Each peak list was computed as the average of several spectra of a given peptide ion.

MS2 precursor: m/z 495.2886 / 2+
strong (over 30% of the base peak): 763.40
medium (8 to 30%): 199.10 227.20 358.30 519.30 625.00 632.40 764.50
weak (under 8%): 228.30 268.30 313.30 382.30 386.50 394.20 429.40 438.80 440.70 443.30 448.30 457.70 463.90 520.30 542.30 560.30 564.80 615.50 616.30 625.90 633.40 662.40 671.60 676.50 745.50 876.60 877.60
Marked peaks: y4 448.30 | y5 519.30 | y6 632.40 | y7 763.40 | y7^2+ 382.30 | y8 876.60 | b2 227.20 | b3 358.30 | b5 542.30 | y6-NH3 615.50 | a2 199.10 | a4 443.30 | y5 isotope 520.30 | y6 isotope 633.40 | y7 isotope 764.50 | y8 isotope 877.60
Candidates:
  ILMIAETAK, confident
Mods: none
Formula: C44H80N10O13S
Bonds covered: 5 of 8
Protein match: Vesicular-fusion protein sec18 (sec18, Q9P7Q4)
Organism: Schizosaccharomyces pombe
Order not fixed by the main ion series: E6-K9

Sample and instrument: Sample species: Schizosaccharomyces pombe. Fragmentation method: CID. Fragments were measured at unit resolution, so match them within 0.5 m/z.